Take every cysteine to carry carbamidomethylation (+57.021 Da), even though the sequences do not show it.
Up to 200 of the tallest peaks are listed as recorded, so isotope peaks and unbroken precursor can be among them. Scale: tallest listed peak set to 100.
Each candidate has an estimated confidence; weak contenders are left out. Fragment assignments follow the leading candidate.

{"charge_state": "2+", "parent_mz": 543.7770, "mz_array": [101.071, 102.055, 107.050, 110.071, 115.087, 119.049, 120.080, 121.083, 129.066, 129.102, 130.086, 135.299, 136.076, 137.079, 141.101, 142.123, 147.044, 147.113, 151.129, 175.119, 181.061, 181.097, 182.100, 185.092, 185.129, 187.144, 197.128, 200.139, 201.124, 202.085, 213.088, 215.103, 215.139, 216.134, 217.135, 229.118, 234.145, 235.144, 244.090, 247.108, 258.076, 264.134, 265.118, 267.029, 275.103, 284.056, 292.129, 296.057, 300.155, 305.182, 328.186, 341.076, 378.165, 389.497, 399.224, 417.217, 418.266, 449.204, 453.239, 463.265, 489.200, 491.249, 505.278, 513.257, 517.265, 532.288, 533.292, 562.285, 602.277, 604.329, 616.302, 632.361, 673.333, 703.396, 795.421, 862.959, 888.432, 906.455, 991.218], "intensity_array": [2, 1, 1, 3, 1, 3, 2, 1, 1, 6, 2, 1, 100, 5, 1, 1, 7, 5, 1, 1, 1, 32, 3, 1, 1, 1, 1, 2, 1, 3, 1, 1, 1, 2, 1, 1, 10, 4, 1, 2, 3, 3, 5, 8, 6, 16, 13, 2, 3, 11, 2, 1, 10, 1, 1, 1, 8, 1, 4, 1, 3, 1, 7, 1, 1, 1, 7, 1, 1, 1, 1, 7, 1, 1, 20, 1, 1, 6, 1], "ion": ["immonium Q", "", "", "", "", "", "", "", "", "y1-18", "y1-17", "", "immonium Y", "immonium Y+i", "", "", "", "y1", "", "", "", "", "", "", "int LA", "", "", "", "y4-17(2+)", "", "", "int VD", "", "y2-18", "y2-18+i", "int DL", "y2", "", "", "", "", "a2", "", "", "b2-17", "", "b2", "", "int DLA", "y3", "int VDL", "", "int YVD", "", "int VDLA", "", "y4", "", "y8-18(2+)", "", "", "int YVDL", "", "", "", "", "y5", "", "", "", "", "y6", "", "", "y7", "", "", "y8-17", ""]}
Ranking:
  YQYVDLASK (confidence 0.99)
Molecular formula: C50H75N11O16
Monoisotopic mass: 1085.5393 Da
Error: +0.1 ppm
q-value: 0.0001
Neutral mass: 1085.539 Da
Order not fixed by the main ion series: Y1-Q2

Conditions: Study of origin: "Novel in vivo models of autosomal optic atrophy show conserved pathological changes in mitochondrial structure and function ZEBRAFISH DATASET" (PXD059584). Source species: Danio rerio. Cleaved with trypsin. Acquisition instrument: Q Exactive. Peaks come from MaxQuant's processed lists, in which most multiply charged fragments are given as 1+.